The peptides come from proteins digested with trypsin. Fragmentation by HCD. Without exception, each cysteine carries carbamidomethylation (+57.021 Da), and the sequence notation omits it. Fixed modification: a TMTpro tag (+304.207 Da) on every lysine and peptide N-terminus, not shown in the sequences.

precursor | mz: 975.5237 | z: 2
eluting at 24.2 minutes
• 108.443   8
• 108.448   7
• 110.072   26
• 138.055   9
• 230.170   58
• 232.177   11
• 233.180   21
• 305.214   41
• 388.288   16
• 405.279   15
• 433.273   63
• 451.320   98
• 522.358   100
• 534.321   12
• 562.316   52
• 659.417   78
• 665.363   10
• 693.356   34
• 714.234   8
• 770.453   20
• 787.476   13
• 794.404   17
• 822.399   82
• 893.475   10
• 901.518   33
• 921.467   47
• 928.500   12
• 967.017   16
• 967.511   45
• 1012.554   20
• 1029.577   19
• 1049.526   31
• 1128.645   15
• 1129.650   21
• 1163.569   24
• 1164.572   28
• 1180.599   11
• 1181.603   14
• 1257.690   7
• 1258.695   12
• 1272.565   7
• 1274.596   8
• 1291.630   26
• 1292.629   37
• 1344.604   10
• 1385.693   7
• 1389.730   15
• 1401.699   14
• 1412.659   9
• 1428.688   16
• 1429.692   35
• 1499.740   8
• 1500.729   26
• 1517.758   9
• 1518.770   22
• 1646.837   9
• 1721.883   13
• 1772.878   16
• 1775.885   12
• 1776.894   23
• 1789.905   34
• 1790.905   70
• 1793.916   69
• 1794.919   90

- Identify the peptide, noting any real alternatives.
  * QEMEVQNQHAK 99%

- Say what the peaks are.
  * 110.072 = H immonium
* 305.214 = whole tag
* 405.279 = a1
* 433.273 = b1
* 451.320 = y1
* 522.358 = y2
* 534.321 = a2
* 562.316 = b2
* 659.417 = y3
* 665.363 = a3
* 693.356 = b3
* 770.453 = y4-17
* 787.476 = y4
* 794.404 = a4
* 822.399 = b4
* 893.475 = a5
* 901.518 = y5
* 921.467 = b5
* 967.017 = precursor-17^2
* 1012.554 = y6-17
* 1029.577 = y6
* 1049.526 = b6
* 1128.645 = y7
* 1129.650 = y7+i
* 1163.569 = b7
* 1164.572 = b7+i
* 1257.690 = y8
* 1274.596 = b8-17
* 1291.630 = b8
* 1292.629 = b8+i
* 1428.688 = b9
* 1517.758 = y10